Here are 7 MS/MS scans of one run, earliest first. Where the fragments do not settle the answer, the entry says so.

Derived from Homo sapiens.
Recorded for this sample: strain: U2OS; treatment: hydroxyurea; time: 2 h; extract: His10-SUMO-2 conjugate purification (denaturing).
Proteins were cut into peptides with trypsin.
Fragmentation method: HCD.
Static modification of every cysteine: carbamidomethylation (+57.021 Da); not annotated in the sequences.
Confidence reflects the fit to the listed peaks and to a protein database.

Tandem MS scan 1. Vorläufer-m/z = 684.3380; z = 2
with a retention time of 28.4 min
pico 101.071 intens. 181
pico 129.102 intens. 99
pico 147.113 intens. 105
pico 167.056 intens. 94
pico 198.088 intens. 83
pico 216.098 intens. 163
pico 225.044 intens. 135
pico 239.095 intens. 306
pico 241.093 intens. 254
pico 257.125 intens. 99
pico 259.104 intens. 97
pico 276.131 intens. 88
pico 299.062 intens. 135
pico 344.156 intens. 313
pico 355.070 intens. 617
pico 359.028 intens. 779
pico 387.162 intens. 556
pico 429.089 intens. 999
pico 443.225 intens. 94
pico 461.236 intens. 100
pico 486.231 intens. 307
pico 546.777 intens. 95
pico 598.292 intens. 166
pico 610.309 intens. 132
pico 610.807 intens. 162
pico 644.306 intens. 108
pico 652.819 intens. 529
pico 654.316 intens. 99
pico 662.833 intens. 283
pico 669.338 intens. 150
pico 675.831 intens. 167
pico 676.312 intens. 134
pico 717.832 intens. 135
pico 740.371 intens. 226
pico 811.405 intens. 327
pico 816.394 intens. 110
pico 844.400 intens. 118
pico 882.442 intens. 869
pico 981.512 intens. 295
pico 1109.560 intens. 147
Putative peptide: [+43.0058]-SQQVAAAAHEANK - 99%
PTMs: carbamylation on the N-terminus; Chemical formula: C55H90N20O21
Peak labels:
pico 101.071 intens. 181 <Imm-Q>
pico 129.102 intens. 99 <y1-H2O>
pico 147.113 intens. 105 <y1>
pico 167.056 intens. 94 <?>
pico 198.088 intens. 83 <?>
pico 216.098 intens. 163 <?>
pico 225.044 intens. 135 <?>
pico 239.095 intens. 306 <?>
pico 241.093 intens. 254 <b2-H2O>
pico 257.125 intens. 99 <int. QQ>
pico 259.104 intens. 97 <b2>
pico 276.131 intens. 88 <?>
pico 299.062 intens. 135 <?>
pico 344.156 intens. 313 <?>
pico 355.070 intens. 617 <?>
pico 359.028 intens. 779 <?>
pico 387.162 intens. 556 <b3>
pico 429.089 intens. 999 <?>
pico 443.225 intens. 94 <y4-H2O>
pico 461.236 intens. 100 <y4>
pico 486.231 intens. 307 <b4>
pico 546.777 intens. 95 <y11-NH3^2>
pico 598.292 intens. 166 <y5>
pico 610.309 intens. 132 <y12-H2O^2>
pico 610.807 intens. 162 <y12-NH3^2>
pico 644.306 intens. 108 <?>
pico 652.819 intens. 529 <?>
pico 654.316 intens. 99 <?>
pico 662.833 intens. 283 <?>
pico 669.338 intens. 150 <y6>
pico 675.831 intens. 167 <precursor-NH3^2>
pico 676.312 intens. 134 <?>
pico 717.832 intens. 135 <?>
pico 740.371 intens. 226 <y7>
pico 811.405 intens. 327 <y8>
pico 816.394 intens. 110 <?>
pico 844.400 intens. 118 <?>
pico 882.442 intens. 869 <y9>
pico 981.512 intens. 295 <y10>
pico 1109.560 intens. 147 <y11>

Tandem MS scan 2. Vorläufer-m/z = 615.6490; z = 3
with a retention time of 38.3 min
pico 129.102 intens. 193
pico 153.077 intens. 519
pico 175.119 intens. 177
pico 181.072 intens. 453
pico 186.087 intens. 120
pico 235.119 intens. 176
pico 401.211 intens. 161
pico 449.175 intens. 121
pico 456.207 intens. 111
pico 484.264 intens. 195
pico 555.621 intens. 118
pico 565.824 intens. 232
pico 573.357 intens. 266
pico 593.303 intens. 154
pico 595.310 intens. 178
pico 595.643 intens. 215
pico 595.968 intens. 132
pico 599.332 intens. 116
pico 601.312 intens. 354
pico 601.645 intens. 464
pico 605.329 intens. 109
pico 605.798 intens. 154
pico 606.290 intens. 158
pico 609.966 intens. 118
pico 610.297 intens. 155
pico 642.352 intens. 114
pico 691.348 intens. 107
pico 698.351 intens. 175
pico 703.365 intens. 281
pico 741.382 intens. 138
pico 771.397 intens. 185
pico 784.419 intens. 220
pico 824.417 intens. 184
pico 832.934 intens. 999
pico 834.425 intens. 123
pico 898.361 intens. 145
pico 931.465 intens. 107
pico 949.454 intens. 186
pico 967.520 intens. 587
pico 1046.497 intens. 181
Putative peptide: [+43.0058]-HPSVGDNKPVELQPER - 99%
PTMs: carbamylation on the N-terminus; Chemical formula: C78H125N25O27
Peak labels:
pico 129.102 intens. 193 <?>
pico 153.077 intens. 519 <a1>
pico 175.119 intens. 177 <y1>
pico 181.072 intens. 453 <b1>
pico 186.087 intens. 120 <?>
pico 235.119 intens. 176 <?>
pico 401.211 intens. 161 <y3>
pico 449.175 intens. 121 <?>
pico 456.207 intens. 111 <int. PSVGD>
pico 484.264 intens. 195 <y8^2>
pico 555.621 intens. 118 <y15^3>
pico 565.824 intens. 232 <?>
pico 573.357 intens. 266 <?>
pico 593.303 intens. 154 <?>
pico 595.310 intens. 178 <?>
pico 595.643 intens. 215 <?>
pico 595.968 intens. 132 <?>
pico 599.332 intens. 116 <?>
pico 601.312 intens. 354 <?>
pico 601.645 intens. 464 <?>
pico 605.329 intens. 109 <y10^2>
pico 605.798 intens. 154 <?>
pico 606.290 intens. 158 <?>
pico 609.966 intens. 118 <precursor-NH3^3>
pico 610.297 intens. 155 <precursor-NH3^3 isotope>
pico 642.352 intens. 114 <y5>
pico 691.348 intens. 107 <y12^2>
pico 698.351 intens. 175 <?>
pico 703.365 intens. 281 <?>
pico 741.382 intens. 138 <?>
pico 771.397 intens. 185 <y6>
pico 784.419 intens. 220 <y14^2>
pico 824.417 intens. 184 <y15-NH3^2>
pico 832.934 intens. 999 <y15^2>
pico 834.425 intens. 123 <?>
pico 898.361 intens. 145 <?>
pico 931.465 intens. 107 <?>
pico 949.454 intens. 186 <?>
pico 967.520 intens. 587 <y8>
pico 1046.497 intens. 181 <?>

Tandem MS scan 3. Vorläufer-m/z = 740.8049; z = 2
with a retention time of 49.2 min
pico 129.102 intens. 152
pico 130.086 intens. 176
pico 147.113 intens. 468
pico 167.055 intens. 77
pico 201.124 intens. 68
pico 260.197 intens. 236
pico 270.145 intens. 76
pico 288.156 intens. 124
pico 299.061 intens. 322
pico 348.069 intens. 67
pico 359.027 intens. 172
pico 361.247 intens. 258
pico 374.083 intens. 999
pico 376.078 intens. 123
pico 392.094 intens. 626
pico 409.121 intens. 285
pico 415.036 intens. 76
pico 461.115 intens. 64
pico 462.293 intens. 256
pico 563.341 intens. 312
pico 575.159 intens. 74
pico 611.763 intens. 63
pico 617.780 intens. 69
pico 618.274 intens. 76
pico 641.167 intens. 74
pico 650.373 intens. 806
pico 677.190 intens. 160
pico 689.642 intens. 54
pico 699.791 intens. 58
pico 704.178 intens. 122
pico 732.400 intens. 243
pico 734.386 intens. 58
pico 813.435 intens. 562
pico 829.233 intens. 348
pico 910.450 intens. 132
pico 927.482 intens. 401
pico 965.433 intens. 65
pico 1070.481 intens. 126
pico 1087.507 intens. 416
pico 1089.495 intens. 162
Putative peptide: CTMCNYSTTTLK at M+1 - 90%
PTMs: only the fixed ones; Chemical formula: C59H98N16O22S3
Peak labels:
pico 129.102 intens. 152 <y1-H2O>
pico 130.086 intens. 176 <y1-NH3>
pico 147.113 intens. 468 <y1>
pico 167.055 intens. 77 <?>
pico 201.124 intens. 68 <?>
pico 260.197 intens. 236 <y2>
pico 270.145 intens. 76 <?>
pico 288.156 intens. 124 <?>
pico 299.061 intens. 322 <?>
pico 348.069 intens. 67 <?>
pico 359.027 intens. 172 <?>
pico 361.247 intens. 258 <y3>
pico 374.083 intens. 999 <?>
pico 376.078 intens. 123 <?>
pico 392.094 intens. 626 <?>
pico 409.121 intens. 285 <?>
pico 415.036 intens. 76 <?>
pico 461.115 intens. 64 <?>
pico 462.293 intens. 256 <y4>
pico 563.341 intens. 312 <y5>
pico 575.159 intens. 74 <?>
pico 611.763 intens. 63 <?>
pico 617.780 intens. 69 <?>
pico 618.274 intens. 76 <?>
pico 641.167 intens. 74 <?>
pico 650.373 intens. 806 <y6>
pico 677.190 intens. 160 <?>
pico 689.642 intens. 54 <?>
pico 699.791 intens. 58 <?>
pico 704.178 intens. 122 <?>
pico 732.400 intens. 243 <?>
pico 734.386 intens. 58 <?>
pico 813.435 intens. 562 <y7>
pico 829.233 intens. 348 <?>
pico 910.450 intens. 132 <y8-NH3>
pico 927.482 intens. 401 <y8>
pico 965.433 intens. 65 <?>
pico 1070.481 intens. 126 <y9-NH3>
pico 1087.507 intens. 416 <y9>
pico 1089.495 intens. 162 <?>

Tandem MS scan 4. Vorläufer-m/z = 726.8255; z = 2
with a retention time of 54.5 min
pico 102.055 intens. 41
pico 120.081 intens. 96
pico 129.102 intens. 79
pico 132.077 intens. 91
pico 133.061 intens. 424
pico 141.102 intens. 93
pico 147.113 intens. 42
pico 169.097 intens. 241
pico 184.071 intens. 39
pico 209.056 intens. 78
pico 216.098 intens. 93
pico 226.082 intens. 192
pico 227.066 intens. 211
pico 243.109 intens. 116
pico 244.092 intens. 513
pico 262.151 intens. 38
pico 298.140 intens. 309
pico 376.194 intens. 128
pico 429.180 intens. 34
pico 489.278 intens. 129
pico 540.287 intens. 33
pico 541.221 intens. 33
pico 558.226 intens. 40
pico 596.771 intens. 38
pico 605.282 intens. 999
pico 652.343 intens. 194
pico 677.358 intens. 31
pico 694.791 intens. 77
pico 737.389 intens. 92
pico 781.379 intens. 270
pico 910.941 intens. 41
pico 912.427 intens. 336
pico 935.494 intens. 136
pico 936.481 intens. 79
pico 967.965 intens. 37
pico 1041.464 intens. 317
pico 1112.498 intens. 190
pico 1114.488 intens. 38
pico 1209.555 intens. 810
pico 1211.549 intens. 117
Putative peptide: DQPAEMEYLNSR - 99%
PTMs: none; Chemical formula: C60H93N17O23S
Peak labels:
pico 102.055 intens. 41 <Imm-E>
pico 120.081 intens. 96 <?>
pico 129.102 intens. 79 <?>
pico 132.077 intens. 91 <?>
pico 133.061 intens. 424 <?>
pico 141.102 intens. 93 <int. PA-CO>
pico 147.113 intens. 42 <?>
pico 169.097 intens. 241 <int. PA>
pico 184.071 intens. 39 <?>
pico 209.056 intens. 78 <?>
pico 216.098 intens. 93 <a2>
pico 226.082 intens. 192 <b2-H2O>
pico 227.066 intens. 211 <b2-NH3>
pico 243.109 intens. 116 <?>
pico 244.092 intens. 513 <b2>
pico 262.151 intens. 38 <y2>
pico 298.140 intens. 309 <int. PAE>
pico 376.194 intens. 128 <y3>
pico 429.180 intens. 34 <int. PAEM>
pico 489.278 intens. 129 <y4>
pico 540.287 intens. 33 <?>
pico 541.221 intens. 33 <b5>
pico 558.226 intens. 40 <int. PAEME>
pico 596.771 intens. 38 <y10-NH3^2>
pico 605.282 intens. 999 <y10^2>
pico 652.343 intens. 194 <y5>
pico 677.358 intens. 31 <?>
pico 694.791 intens. 77 <?>
pico 737.389 intens. 92 <?>
pico 781.379 intens. 270 <y6>
pico 910.941 intens. 41 <?>
pico 912.427 intens. 336 <y7>
pico 935.494 intens. 136 <?>
pico 936.481 intens. 79 <?>
pico 967.965 intens. 37 <?>
pico 1041.464 intens. 317 <y8>
pico 1112.498 intens. 190 <y9>
pico 1114.488 intens. 38 <?>
pico 1209.555 intens. 810 <y10>
pico 1211.549 intens. 117 <?>

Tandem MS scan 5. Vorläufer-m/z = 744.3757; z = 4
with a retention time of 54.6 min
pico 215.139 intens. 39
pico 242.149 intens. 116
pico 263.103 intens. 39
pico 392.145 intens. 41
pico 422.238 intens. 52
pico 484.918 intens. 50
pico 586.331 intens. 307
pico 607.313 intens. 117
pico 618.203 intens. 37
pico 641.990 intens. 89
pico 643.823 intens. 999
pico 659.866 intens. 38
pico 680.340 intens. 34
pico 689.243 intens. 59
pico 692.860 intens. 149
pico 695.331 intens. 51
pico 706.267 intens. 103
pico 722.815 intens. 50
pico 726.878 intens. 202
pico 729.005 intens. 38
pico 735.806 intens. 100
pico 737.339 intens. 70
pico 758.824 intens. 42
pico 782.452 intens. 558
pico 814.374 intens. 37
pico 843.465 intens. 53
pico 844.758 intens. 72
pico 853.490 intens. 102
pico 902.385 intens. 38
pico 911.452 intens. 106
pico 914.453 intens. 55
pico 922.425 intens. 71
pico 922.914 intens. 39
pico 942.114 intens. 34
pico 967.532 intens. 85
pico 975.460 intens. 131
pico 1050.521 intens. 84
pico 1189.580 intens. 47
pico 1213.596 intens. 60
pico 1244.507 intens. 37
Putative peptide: LQAEPRPEEPPNYPAAPASDPLREGSGK at M+1 - 55%
Peak labels:
pico 215.139 intens. 39 <?>
pico 242.149 intens. 116 <b2>
pico 263.103 intens. 39 <?>
pico 392.145 intens. 41 <?>
pico 422.238 intens. 52 <y8^2>
pico 484.918 intens. 50 <y15^3>
pico 586.331 intens. 307 <?>
pico 607.313 intens. 117 <y12^2>
pico 618.203 intens. 37 <?>
pico 641.990 intens. 89 <y19^3>
pico 643.823 intens. 999 <?>
pico 659.866 intens. 38 <?>
pico 680.340 intens. 34 <?>
pico 689.243 intens. 59 <?>
pico 692.860 intens. 149 <?>
pico 695.331 intens. 51 <?>
pico 706.267 intens. 103 <?>
pico 722.815 intens. 50 <?>
pico 726.878 intens. 202 <y15^2>
pico 729.005 intens. 38 <?>
pico 735.806 intens. 100 <?>
pico 737.339 intens. 70 <?>
pico 758.824 intens. 42 <?>
pico 782.452 intens. 558 <?>
pico 814.374 intens. 37 <?>
pico 843.465 intens. 53 <y8>
pico 844.758 intens. 72 <y24^3>
pico 853.490 intens. 102 <?>
pico 902.385 intens. 38 <?>
pico 911.452 intens. 106 <y26^3>
pico 914.453 intens. 55 <?>
pico 922.425 intens. 71 <?>
pico 922.914 intens. 39 <?>
pico 942.114 intens. 34 <?>
pico 967.532 intens. 85 <?>
pico 975.460 intens. 131 <?>
pico 1050.521 intens. 84 <b9>
pico 1189.580 intens. 47 <?>
pico 1213.596 intens. 60 <y12>
pico 1244.507 intens. 37 <?>

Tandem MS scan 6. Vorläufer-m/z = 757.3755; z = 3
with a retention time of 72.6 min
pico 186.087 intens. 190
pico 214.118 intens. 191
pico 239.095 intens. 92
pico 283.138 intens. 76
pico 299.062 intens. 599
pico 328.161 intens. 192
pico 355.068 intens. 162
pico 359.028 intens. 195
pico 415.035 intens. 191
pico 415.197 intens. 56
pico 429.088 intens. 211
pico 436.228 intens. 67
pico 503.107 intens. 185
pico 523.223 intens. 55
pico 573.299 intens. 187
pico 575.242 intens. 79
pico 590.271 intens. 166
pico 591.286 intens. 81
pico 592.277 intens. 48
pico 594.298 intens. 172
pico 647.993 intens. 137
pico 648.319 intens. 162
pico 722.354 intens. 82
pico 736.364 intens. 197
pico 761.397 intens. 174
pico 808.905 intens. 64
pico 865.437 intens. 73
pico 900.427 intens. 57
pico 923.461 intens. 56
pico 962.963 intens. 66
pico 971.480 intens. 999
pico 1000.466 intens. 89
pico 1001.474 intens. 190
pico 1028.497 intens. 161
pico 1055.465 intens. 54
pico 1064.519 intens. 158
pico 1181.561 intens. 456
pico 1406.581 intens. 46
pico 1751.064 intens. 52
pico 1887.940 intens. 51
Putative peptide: AAANPDLQGHLPSFQQSAFNR at M+1 - 90%
PTMs: none; Chemical formula: C99H149N31O31
Peak labels:
pico 186.087 intens. 190 <int. AN>
pico 214.118 intens. 191 <b3>
pico 239.095 intens. 92 <?>
pico 283.138 intens. 76 <int. ANP>
pico 299.062 intens. 599 <?>
pico 328.161 intens. 192 <b4>
pico 355.068 intens. 162 <?>
pico 359.028 intens. 195 <?>
pico 415.035 intens. 191 <?>
pico 415.197 intens. 56 <?>
pico 429.088 intens. 211 <?>
pico 436.228 intens. 67 <y3>
pico 503.107 intens. 185 <?>
pico 523.223 intens. 55 <?>
pico 573.299 intens. 187 <?>
pico 575.242 intens. 79 <?>
pico 590.271 intens. 166 <?>
pico 591.286 intens. 81 <y10^2>
pico 592.277 intens. 48 <?>
pico 594.298 intens. 172 <y5>
pico 647.993 intens. 137 <?>
pico 648.319 intens. 162 <?>
pico 722.354 intens. 82 <y6>
pico 736.364 intens. 197 <y13-NH3^2>
pico 761.397 intens. 174 <?>
pico 808.905 intens. 64 <y14^2>
pico 865.437 intens. 73 <y15^2>
pico 900.427 intens. 57 <?>
pico 923.461 intens. 56 <?>
pico 962.963 intens. 66 <y17-NH3^2>
pico 971.480 intens. 999 <y17^2>
pico 1000.466 intens. 89 <?>
pico 1001.474 intens. 190 <?>
pico 1028.497 intens. 161 <y18^2>
pico 1055.465 intens. 54 <?>
pico 1064.519 intens. 158 <?>
pico 1181.561 intens. 456 <y10>
pico 1406.581 intens. 46 <?>
pico 1751.064 intens. 52 <?>
pico 1887.940 intens. 51 <?>

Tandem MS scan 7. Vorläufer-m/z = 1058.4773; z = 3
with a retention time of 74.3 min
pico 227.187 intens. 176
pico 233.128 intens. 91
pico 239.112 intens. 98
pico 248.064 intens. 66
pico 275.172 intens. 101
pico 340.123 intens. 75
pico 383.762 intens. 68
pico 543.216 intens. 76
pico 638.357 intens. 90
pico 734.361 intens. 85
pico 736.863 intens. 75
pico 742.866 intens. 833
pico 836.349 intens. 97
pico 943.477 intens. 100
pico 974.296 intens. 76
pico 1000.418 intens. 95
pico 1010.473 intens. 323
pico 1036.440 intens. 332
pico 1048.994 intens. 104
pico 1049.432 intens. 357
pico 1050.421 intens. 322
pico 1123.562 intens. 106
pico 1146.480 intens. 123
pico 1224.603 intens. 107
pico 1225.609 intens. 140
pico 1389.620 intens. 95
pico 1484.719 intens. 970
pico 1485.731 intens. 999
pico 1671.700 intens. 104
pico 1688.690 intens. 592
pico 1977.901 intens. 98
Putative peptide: THPGDQAYEFNQNGEPYTLNEESLYQK at M+1 - 90%
PTMs: none; Chemical formula: C139H198N36O50
Peak labels:
pico 227.187 intens. 176 <?>
pico 233.128 intens. 91 <?>
pico 239.112 intens. 98 <b2>
pico 248.064 intens. 66 <?>
pico 275.172 intens. 101 <y2>
pico 340.123 intens. 75 <?>
pico 383.762 intens. 68 <?>
pico 543.216 intens. 76 <?>
pico 638.357 intens. 90 <y5>
pico 734.361 intens. 85 <y12-NH3^2>
pico 736.863 intens. 75 <?>
pico 742.866 intens. 833 <y12^2>
pico 836.349 intens. 97 <?>
pico 943.477 intens. 100 <?>
pico 974.296 intens. 76 <?>
pico 1000.418 intens. 95 <?>
pico 1010.473 intens. 323 <y8>
pico 1036.440 intens. 332 <?>
pico 1048.994 intens. 104 <?>
pico 1049.432 intens. 357 <?>
pico 1050.421 intens. 322 <?>
pico 1123.562 intens. 106 <y9>
pico 1146.480 intens. 123 <b10>
pico 1224.603 intens. 107 <y10>
pico 1225.609 intens. 140 <y10 isotope>
pico 1389.620 intens. 95 <?>
pico 1484.719 intens. 970 <y12>
pico 1485.731 intens. 999 <y12 isotope>
pico 1671.700 intens. 104 <?>
pico 1688.690 intens. 592 <b15>
pico 1977.901 intens. 98 <?>